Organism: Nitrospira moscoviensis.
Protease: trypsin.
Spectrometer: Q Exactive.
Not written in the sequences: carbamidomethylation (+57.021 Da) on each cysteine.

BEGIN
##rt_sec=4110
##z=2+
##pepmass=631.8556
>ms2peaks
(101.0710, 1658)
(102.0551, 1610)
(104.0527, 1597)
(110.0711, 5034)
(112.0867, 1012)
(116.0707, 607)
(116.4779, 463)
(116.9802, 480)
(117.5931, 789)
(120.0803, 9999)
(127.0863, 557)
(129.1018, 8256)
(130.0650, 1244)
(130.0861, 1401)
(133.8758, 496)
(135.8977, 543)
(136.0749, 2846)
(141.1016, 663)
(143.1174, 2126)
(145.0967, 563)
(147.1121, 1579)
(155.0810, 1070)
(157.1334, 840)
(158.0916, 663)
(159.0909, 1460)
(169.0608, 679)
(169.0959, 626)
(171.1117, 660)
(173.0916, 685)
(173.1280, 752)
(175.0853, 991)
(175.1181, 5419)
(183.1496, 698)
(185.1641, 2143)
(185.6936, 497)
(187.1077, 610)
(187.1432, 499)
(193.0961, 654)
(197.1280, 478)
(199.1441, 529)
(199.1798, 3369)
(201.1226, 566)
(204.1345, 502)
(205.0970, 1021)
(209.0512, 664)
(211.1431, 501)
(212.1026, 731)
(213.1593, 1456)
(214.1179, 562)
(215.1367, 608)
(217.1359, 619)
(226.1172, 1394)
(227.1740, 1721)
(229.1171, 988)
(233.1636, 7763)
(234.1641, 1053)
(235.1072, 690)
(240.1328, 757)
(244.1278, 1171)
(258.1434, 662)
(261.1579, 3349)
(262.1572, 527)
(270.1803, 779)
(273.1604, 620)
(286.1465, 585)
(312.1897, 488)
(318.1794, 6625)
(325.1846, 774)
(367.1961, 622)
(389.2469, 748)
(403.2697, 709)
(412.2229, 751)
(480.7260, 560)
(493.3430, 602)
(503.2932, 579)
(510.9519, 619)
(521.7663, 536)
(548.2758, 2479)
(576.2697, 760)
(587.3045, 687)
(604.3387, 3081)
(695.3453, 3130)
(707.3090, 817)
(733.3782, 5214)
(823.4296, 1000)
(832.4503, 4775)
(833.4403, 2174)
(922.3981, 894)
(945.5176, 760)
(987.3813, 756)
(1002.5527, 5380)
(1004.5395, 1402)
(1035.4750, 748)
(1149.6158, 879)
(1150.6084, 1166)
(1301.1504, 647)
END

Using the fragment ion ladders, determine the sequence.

For precursor m/z 631.8556 and charge 2+: neutral mass 1261.697 Da.

From a start of water plus a proton (19.018), the y ions read from the C-terminal end:
y1 175.1181: +156.1003 = R
y? 503.2932: +328.1751 = residues not identified by this step
y? 604.3387: +101.0455 = T
y? 733.3782: +129.0395 = E
y? 832.4503: +99.0721 = V
y? 945.5176: +113.0673 = L/I
y? 1002.5527: +57.0351 = G
y? 1149.6158: +147.0631 = F
Last y ion to whole peptide (MH+): 113.09 = L/I

Reading the b ions from the N-terminus, with a proton (1.007) as the start:
b2 261.1579: +260.1506 = a gap that could be F + L/I
b3 318.1794: +57.0215 = G

The steps fix LFGLVET<gap 328.1751>R, where a mass stands for residues that they leave open. I and L are not distinguished.

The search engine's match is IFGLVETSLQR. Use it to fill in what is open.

- SLQ: calculated 328.175, observed 328.1751
The whole peptide comes to 1261.703 Da, against 1261.697 measured.

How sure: 99%
Peak assignments: Q immonium 101.07, E immonium 102.06, R-NH3 immonium 112.09, F immonium 120.08, y1-NH3+ 158.09, y1+ 175.12, a2+ 233.16, a2+ isotope 234.16, b2+ 261.16, internal-GLV 270.18, y2-NH3+ 286.15, b3+ 318.18, y6++ 367.20, y4+ 503.29, y5-NH3+ 587.30, y5+ 604.34, y6+ 733.38, y7+ 832.45, y8+ 945.52, y9+ 1002.55, y10+ 1149.62